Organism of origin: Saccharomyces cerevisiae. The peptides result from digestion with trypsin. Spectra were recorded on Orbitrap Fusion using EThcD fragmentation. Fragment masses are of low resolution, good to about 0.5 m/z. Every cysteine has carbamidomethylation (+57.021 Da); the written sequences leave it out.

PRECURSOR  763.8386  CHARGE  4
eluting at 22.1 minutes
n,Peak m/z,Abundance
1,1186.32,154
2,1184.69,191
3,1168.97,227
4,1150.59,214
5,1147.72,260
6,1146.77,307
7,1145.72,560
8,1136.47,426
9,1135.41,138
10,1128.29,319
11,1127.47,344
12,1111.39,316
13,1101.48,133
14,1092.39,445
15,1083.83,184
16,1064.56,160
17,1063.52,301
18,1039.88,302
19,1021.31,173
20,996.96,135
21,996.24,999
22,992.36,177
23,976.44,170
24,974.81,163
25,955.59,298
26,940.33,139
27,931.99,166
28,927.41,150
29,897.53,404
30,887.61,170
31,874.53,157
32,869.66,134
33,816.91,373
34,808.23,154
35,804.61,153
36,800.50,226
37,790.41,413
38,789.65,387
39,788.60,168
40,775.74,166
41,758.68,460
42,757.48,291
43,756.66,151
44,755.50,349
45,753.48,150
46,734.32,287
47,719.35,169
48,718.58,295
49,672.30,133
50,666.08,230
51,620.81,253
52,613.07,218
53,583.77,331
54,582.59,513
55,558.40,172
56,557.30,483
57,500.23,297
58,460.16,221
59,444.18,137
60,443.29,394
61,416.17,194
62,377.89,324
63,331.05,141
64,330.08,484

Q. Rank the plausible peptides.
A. KPSIGGDKSEEDGEGEDDKSEETVEETR
Assignment confidence: 0.99
Other contenders: n/a

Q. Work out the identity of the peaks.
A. 996.24 c19 2+, 1145.72 c11, 330.08 c3, 557.30 c6, 1092.39 y19 2+, 897.53 z16 2+, 443.29 c4, 816.91 c16 2+, 1127.47 z20 2+, 1039.88 c20 2+, 1063.52 z9, 500.23 c5, 734.32 y6, 800.50 c8, 1083.83 z19 2+, 992.36 y8, 887.61 c9, 976.44 z8, 931.99 c18 2+, 874.53 c17 2+, 804.61 z14 2+, 1135.41 y20 2+, 672.30 c7